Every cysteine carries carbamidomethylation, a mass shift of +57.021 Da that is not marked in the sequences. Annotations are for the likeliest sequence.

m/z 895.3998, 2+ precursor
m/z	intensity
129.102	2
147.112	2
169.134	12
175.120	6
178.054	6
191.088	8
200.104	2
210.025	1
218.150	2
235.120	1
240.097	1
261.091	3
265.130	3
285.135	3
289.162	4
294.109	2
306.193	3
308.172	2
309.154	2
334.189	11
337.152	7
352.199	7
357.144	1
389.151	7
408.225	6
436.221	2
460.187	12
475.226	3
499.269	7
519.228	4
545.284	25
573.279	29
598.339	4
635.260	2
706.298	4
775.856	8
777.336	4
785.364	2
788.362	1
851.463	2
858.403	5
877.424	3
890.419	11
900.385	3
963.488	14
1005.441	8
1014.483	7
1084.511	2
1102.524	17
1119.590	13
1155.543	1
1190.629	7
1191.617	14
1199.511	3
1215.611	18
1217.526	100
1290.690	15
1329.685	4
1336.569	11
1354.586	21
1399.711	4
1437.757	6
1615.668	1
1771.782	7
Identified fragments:
175.120  y1 +R
289.162  y2 +N
475.226  y4 +GE
635.260  y5 +C
706.298  y6 +A
777.336  y7 +A
890.419  y8 +L
1005.441  y9 +D
1217.526  y11 +PD
1354.586  y12 +H
775.856  y14 2+ +PV
240.097  b2 +[Gln->pyro-Glu]-QQ
337.152  b3 +P
436.221  b4 +V
573.279  b5 +H
785.364  b7 +PD
900.385  b8 +D
1084.511  b10 +LA
1155.543  b11 +A
1615.668  b15
1199.511  y11-H2O
1336.569  y12-H2O
309.154  a3
408.225  a4
545.284  a5
235.120  HP internal
334.189  PVH internal
Best match: [Gln->pyro-Glu]-QQPVHPDDLAACGENR
Conf.: 0.99
Calculated mass: 1788.7849 Da | Share of listed intensity explained: 55% | Cleavages seen: 12 of 15 | Order not shown by the fragments: Q1-Q2, P6-D7, G13-E14

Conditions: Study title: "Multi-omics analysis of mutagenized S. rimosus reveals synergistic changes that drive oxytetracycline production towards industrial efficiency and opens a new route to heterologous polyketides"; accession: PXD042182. This one is from Streptomyces rimosus subsp. rimosus. The sample: material: cells. Proteins were digested with trypsin. The mass spectrometer was Q Exactive HF. Fragment peaks have been charge-reduced to 1+ wherever their charge could be determined.